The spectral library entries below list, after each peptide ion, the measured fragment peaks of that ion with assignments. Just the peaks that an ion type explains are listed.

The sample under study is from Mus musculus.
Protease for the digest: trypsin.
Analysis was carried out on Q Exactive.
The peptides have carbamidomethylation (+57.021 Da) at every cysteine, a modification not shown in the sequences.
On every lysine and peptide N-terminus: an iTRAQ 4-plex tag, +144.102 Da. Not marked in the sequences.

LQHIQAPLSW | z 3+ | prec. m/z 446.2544
101.071 10 [Imm-Q]; 110.071 9 [Imm-H]; 145.108 22 [intact tag]
159.092 65 [Imm-W]; 187.087 9 [y1-H2O]; 205.097 45 [y1]
262.159 18 [b3++]; 280.165 11 [internal-PLS-H2O]; 292.129 18 [y2]
298.176 9 [internal-PLS]; 318.701 12 [b4++]; 382.730 96 [b5++]
386.252 25 [b2]; 418.249 37 [b6++]; 495.316 33 [a3]
523.311 100 [b3]; 608.400 10 [a4]; 636.396 38 [b4]
764.455 17 [b5]; 835.491 10 [b6]
Est. probability: 99%

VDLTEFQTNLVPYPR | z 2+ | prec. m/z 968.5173
101.071 8 [Imm-Q]; 120.080 23 [Imm-F]; 136.076 14 [Imm-Y]
145.109 36 [intact tag]; 175.119 32 [y1]; 216.183 13 [a1]
231.098 11 [internal-TE]; 244.177 11 [b1]; 255.145 44 [y2-NH3]
261.124 10 [internal-PY]; 272.171 24 [y2]; 359.204 100 [b2]
444.293 19 [a3]; 472.289 27 [b3]; 532.288 44 [y4]
555.325 32 [b4-H2O]; 631.358 12 [y5]; 702.379 14 [b5]
849.449 18 [b6]; 959.528 17 [y8]; 1234.658 20 [y10]
1363.695 14 [y11]
Est. probability: 99%